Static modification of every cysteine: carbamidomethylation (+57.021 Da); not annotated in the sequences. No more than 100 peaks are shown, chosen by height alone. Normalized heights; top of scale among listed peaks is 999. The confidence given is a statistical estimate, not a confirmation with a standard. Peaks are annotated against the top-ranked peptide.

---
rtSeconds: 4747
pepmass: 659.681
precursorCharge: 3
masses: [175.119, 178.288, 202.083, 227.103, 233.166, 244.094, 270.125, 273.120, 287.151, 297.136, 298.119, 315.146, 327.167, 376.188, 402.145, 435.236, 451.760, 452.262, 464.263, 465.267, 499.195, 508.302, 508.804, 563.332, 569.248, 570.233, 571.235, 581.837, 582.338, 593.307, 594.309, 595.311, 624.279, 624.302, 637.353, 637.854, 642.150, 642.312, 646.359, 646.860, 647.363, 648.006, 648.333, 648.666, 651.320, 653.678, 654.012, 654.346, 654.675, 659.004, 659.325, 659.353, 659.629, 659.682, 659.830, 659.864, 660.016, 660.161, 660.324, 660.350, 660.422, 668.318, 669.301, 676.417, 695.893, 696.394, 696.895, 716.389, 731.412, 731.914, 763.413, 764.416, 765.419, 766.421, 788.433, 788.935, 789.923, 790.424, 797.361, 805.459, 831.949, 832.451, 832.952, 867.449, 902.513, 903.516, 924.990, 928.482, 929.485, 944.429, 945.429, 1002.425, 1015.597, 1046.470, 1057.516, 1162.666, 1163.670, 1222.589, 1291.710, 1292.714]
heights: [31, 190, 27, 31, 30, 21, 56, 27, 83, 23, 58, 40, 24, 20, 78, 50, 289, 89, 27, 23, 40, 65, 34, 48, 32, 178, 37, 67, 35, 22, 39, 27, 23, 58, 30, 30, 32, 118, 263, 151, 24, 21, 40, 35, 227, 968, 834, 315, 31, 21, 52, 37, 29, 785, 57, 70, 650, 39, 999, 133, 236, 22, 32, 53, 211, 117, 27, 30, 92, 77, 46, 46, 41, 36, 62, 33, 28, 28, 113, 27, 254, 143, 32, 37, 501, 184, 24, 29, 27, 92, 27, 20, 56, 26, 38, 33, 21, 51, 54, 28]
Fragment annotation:
* 175.119 = y1 +R
* 435.236 = y3 +PY
* 563.332 = y4 +K
* 676.417 = y5 +I
* 805.459 = y6 +E
* 902.513 = y7 +P
* 451.760 = y7²⁺
* 1015.597 = y8 +L
* 508.302 = y8²⁺
* 1162.666 = y9 +F
* 581.837 = y9²⁺
* 1291.710 = y10 +E
* 646.359 = y10²⁺
* 695.893 = y11²⁺ +V
* 731.412 = y12²⁺ +A
* 788.433 = y13²⁺ +N
* 831.949 = y14²⁺ +S
* 924.990 = y15²⁺ +W
* 315.146 = b2 +QW
* 637.353 = y10-H2O²⁺
* 297.136 = b2-H2O
* 298.119 = b2-NH3
* 499.195 = b4-NH3
* 569.248 = b5-H2O
* 570.233 = b5-NH3
* 668.318 = b6-H2O
* 669.301 = b6-NH3
* 797.361 = b7-H2O
* 944.429 = b8-H2O
* 1057.516 = b9-H2O
* 287.151 = a2
* 653.678 = p-H2O³⁺
* 659.682 = p³⁺
* 202.083 = int(SN)
* 227.103 = int(PE)
* 273.120 = int(SNA)
* 376.188 = int(VEF)
* 452.262 = y7²⁺ isotope
* 508.804 = y8²⁺ isotope
* 571.235 = b5-NH3 isotope
* 582.338 = y9²⁺ isotope
* 637.854 = y10-H2O²⁺ isotope
* 646.860 = y10²⁺ isotope
* 647.363 = y10²⁺ 2nd isotope
* 654.012 = p-H2O³⁺ isotope
* 654.346 = p-H2O³⁺ 2nd isotope
* 654.675 = p-H2O³⁺ 3rd isotope
* 660.016 = p³⁺ isotope
* 660.350 = p³⁺ 2nd isotope
* 696.394 = y11²⁺ isotope
* 696.895 = y11²⁺ 2nd isotope
* 731.914 = y12²⁺ isotope
* 788.935 = y13²⁺ isotope
* 832.451 = y14²⁺ isotope
* 832.952 = y14²⁺ 2nd isotope
* 903.516 = y7 isotope
* 945.429 = b8-H2O isotope
* 1163.670 = y9 isotope
* 1292.714 = y10 isotope
Candidate: QWSNAVEFLPEIKPYR
Estimated confidence: near certain
Matched intensity: 72%
Backbone bonds with an ion: 14 of 15
Stretches of unproven order: P14-Y15

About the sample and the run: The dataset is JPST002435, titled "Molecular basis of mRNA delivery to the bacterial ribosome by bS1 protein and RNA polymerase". The material is from Escherichia coli. Sample details: fraction: peptide SEC fraction 11. The protein sample was treated with trypsin for digestion. Peptides were fragmented with HCD and the spectra were recorded on Orbitrap Fusion Lumos.